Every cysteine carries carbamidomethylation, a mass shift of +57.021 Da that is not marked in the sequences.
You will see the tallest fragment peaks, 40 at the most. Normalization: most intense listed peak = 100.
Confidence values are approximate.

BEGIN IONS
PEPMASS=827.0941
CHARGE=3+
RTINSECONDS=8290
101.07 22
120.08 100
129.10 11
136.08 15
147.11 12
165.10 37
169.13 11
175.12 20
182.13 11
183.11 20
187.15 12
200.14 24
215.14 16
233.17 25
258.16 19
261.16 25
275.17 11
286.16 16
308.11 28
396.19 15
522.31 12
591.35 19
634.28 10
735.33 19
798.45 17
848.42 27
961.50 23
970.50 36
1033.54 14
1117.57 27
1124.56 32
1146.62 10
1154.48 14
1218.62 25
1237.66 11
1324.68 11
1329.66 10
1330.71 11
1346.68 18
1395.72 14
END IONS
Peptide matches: unidentified

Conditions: In terms of species, the sample is from Candida albicans. Experimental condition: material: isolated mitochondria; extract: FASP trypsin digest. Protease for the digest: trypsin. Run on LTQ Orbitrap Elite, fragmented with HCD.